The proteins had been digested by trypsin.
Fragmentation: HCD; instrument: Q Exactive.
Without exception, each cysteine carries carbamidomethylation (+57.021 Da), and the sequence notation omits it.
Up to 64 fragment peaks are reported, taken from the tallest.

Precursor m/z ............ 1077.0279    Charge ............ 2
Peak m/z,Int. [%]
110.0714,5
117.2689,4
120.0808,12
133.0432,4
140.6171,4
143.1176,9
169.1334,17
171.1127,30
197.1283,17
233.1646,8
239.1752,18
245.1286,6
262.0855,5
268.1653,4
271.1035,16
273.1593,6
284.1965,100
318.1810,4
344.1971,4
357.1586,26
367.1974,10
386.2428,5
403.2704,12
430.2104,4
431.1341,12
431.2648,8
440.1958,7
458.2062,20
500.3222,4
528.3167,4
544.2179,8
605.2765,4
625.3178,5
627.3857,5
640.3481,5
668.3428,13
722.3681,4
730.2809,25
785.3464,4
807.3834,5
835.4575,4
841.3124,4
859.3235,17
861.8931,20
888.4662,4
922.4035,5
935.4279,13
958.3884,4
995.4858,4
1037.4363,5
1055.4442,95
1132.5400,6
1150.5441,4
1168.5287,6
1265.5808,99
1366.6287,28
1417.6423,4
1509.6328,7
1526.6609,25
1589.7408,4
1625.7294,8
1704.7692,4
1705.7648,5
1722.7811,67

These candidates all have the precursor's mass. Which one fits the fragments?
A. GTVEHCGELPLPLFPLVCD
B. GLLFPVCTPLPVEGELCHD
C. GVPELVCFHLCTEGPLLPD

Answer: B
b and y ions with a match: 0 for A, 21 for B and 0 for C.

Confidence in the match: 99%
Annotation:
| m/z | ion |
|---|---|
| 110.0714 | imm(H) |
| 120.0808 | imm(F) |
| 133.0432 | imm(C(cam)) |
| 143.1176 | a2 |
| 169.1334 | int. PV-28 |
| 171.1127 | b2 |
| 197.1283 | int. PV |
| 245.1286 | int. FP |
| 262.0855 | int. CT |
| 271.1035 | y2 |
| 284.1965 | b3 |
| 344.1971 | int. FPV |
| 357.1586 | int. PVC |
| 403.2704 | a4 |
| 431.1341 | y3 |
| 431.2648 | b4 |
| 458.2062 | int. PVCT |
| 500.3222 | a5 |
| 528.3167 | b5 |
| 544.2179 | y4 |
| 625.3178 | int. PVEGEL |
| 627.3857 | b6 |
| 668.3428 | int. PVCTPL |
| 730.2809 | y6 |
| 841.3124 | y7-18 |
| 859.3235 | y7 |
| 861.8931 | y15^2+ |
| 888.4662 | b8 |
| 935.4279 | y16^2+ |
| 958.3884 | y8 |
| 1037.4363 | y9-18 |
| 1055.4442 | y9 |
| 1168.5287 | y10 |
| 1265.5808 | y11 |
| 1366.6287 | y12 |
| 1526.6609 | y13 |
| 1625.7294 | y14 |
| 1704.7692 | y15-18 |
| 1705.7648 | y15-18 isotope |
| 1722.7811 | y15 |